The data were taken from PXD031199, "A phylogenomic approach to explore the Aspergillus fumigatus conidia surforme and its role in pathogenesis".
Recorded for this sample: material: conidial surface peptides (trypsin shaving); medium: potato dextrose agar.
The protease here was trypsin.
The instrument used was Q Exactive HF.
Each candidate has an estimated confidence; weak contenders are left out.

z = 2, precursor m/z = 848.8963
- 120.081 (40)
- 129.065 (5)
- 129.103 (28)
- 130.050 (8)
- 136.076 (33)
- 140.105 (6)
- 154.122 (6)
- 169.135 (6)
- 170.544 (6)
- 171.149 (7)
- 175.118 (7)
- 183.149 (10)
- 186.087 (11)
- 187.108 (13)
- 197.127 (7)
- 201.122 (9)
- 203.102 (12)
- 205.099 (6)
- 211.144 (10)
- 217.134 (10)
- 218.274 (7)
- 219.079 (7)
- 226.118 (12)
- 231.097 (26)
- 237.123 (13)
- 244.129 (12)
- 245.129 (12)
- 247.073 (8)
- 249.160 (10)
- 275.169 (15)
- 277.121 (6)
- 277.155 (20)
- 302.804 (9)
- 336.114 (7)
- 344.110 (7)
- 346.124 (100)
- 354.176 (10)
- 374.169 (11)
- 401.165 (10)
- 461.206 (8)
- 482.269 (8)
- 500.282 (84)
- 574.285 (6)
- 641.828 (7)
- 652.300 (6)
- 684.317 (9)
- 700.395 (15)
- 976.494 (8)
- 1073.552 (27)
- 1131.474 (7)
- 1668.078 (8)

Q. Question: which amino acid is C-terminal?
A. K, lysine.

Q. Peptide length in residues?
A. Length: 15 residues.

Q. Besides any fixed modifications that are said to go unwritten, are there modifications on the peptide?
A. Negative.

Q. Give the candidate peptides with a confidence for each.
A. TEDMFPFESLPQGAK, 99%

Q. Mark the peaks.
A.
120.081 F immonium
129.065 int GA
129.103 y1-H2O+
183.149 int LP-CO
186.087 int QG
201.122 y2-NH3+
203.102 a2+
211.144 int LP
217.134 int FP-CO
219.079 int DM-CO
226.118 int PQ
231.097 b2+
245.129 int FP
247.073 int DM
275.169 y3+
346.124 b3+
354.176 int PQGA
374.169 int PFE
500.282 y5+
574.285 int PFESL
700.395 y7+
976.494 y9+
1073.552 y10+

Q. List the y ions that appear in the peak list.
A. y3, y5, y7, y9 and y10.

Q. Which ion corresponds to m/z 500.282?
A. What appears at m/z 500.282 is y5+, namely the last 5 residues (PQGAK), charge 1+.